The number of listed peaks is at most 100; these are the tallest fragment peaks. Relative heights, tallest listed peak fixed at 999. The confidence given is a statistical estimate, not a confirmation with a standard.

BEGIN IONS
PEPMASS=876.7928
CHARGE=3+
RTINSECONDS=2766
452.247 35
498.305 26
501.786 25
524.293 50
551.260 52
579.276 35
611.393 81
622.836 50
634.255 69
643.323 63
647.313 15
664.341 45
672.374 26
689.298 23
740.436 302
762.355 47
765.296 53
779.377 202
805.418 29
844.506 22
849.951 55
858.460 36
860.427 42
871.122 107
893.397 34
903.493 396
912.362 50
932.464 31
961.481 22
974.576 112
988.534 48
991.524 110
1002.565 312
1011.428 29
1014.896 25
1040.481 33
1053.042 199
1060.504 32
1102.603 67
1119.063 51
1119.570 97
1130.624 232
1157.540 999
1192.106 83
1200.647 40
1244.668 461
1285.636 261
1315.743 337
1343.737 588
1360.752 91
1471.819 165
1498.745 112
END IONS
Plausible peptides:
- RDILLEYVQNVKPEFMEMFVK, 99%
Calculated mass: 2627.3492 Da | Matched intensity: 80% | Backbone bonds with an ion: 12 of 20 | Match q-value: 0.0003 | Precursor neutral mass: 2627.357 Da
Annotation: y(4) = 524.293, y(9) = 1157.540, y(9)++ = 579.276, y(10) = 1285.636, y(10)++ = 643.323, y(12) = 1498.745, b(4) = 498.305, b(5) = 611.393, b(6) = 740.436, b(7) = 903.493, b(7)++ = 452.247, b(8) = 1002.565, b(8)++ = 501.786, b(9) = 1130.624, b(10) = 1244.668, b(10)++ = 622.836, b(11) = 1343.737, b(11)++ = 672.374, b(12) = 1471.819, b(16)++ = 988.534, b(17)++ = 1053.042, b(19)++ = 1192.106, a(8) = 974.576, a(11) = 1315.743, p-NH3+++ = 871.122, internal PEFME = 634.255, internal PEFMEM = 765.296

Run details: Sample organism: Arabidopsis thaliana. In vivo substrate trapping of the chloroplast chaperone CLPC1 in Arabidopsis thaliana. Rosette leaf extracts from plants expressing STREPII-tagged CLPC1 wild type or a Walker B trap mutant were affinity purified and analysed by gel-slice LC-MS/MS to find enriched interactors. Digestion enzyme: trypsin. What were the spectra measured on? Q Exactive.